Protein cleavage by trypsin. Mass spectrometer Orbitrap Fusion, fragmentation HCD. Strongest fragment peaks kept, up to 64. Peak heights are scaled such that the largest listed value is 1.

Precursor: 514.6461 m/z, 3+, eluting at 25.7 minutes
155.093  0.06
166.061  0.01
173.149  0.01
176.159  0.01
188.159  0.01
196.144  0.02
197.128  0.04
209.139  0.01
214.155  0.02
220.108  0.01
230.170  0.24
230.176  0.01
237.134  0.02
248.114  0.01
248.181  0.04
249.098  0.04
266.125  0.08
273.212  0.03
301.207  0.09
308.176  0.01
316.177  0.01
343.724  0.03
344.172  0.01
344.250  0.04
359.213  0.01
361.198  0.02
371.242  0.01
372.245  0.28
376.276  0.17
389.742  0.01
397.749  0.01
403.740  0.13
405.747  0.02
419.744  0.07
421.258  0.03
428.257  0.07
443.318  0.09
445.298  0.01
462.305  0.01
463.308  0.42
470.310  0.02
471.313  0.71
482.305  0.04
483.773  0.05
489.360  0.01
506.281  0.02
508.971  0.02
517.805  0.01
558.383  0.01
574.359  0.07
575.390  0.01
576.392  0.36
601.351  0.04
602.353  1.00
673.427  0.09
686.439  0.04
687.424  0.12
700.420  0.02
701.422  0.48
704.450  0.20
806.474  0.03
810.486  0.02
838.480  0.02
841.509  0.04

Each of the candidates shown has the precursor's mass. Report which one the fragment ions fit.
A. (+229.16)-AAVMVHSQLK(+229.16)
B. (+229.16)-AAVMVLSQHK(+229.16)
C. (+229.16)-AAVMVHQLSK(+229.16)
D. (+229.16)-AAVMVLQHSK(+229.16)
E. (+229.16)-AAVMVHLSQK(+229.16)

(+229.16)-AAVMVHQLSK(+229.16), listed as C. Counting the matched b and y ions gives 12 for A, 8 for B, 14 for C, 9 for D and 11 for E.

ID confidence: 99%
Fragment ions:
* 209.14 = int VH-CO
* 230.17 = whole tag
* 237.13 = int VH
* 266.13 = int HQ
* 273.21 = a1
* 301.21 = b1
* 343.72 = y4-H2O++
* 344.25 = a2
* 372.25 = b2
* 376.28 = y1
* 419.74 = b6++
* 421.26 = y5++
* 443.32 = a3
* 445.30 = y2-H2O
* 463.31 = y2
* 471.31 = b3
* 483.77 = b7++
* 508.97 = precursor-NH3+++
* 558.38 = y3-H2O
* 574.36 = a4
* 576.39 = y3
* 602.35 = b4
* 673.43 = a5
* 686.44 = y4-H2O
* 687.42 = y4-NH3
* 701.42 = b5
* 704.45 = y4
* 810.49 = a6
* 838.48 = b6
* 841.51 = y5